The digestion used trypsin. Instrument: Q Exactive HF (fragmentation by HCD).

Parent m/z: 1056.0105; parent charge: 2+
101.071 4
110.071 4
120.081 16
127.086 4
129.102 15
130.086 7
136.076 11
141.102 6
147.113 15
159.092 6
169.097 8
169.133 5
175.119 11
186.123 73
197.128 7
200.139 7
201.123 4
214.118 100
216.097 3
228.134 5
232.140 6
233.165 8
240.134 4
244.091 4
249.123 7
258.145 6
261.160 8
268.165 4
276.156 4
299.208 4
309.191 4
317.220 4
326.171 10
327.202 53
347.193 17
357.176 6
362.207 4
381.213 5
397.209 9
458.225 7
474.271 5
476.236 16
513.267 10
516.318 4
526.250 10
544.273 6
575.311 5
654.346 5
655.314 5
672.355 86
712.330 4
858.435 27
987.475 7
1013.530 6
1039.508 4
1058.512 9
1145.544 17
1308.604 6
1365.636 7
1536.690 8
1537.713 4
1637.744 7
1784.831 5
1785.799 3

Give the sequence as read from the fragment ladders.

The precursor m/z of 1056.0105 at charge 2+ translates to a neutral mass of 2110.006 Da.

y ions read from the C-terminal end; the starting point is water plus a proton (19.018):
y1 147.113: +128.095 = K
y2 276.156: +129.043 = E
y3 347.193: +71.037 = A
y4 476.236: +129.043 = E
y6 672.355: +196.119 = a gap that may be P + V (this step gives no order)
y7 858.435: +186.080 = W
y8 987.475: +129.040 = E
y9 1058.512: +71.037 = A
y10 1145.544: +87.032 = S
y11 1308.604: +163.060 = Y
y12 1365.636: +57.032 = G
y(n) 1637.744: +272.108 = an unresolved gap
Step from the last y ion to MH+: 473.27 = an unresolved gap

b series | from N-terminus | start H+ (1.007):
b2 214.118: +213.111 = a gap that may be G + R, or N + V (this step gives no order)
b3 327.202: +113.084 = L/I
b4 474.271: +147.069 = F
b5 575.311: +101.040 = T

The complement of y 1365.636 lies 171.07 from b 575.311: a gap that may be G + N (this step gives no order)

These singly charged ions give only part of the sequence: <gap 213.111>LFT<gap 171.07>GYSAEW<gap 196.119>EAEK. Mass does not tell L from I, so L stands for either.

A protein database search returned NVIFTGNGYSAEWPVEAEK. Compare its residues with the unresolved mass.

The gap of 213.111 is NV, calculated 213.111.
The gap of 171.07 is GN, calculated 171.064.
The gap of 196.119 is PV, calculated 196.121.
Its calculated mass is 2110.001 Da, and the precursor gives 2110.006.

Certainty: 99%
Fragment annotation: b2 (214.118), y6 (672.355), a2 (186.123), b3 (327.202), y7 (858.435), y3 (347.193), y10 (1145.544), imm F (120.081), y4 (476.236), y1 (147.113), y1-H2O (129.102), imm Y (136.076), int. PVEAE (526.250), int. PVE (326.171), y9 (1058.512), int. PVEA (397.209), int. IF-CO (233.165), int. IF (261.160), y1-NH3 (130.086), y12 (1365.636), y4-H2O (458.225), y8 (987.475), int. FT (249.123), int. PV (197.128), y15 (1637.744), y2-H2O (258.145), imm W (159.092), y11 (1308.604), b4 (474.271), int. PV-CO (169.133), b5 (575.311), y6-H2O (654.346), y2 (276.156), b3-H2O (309.191), int. IFT (362.207), a3 (299.208)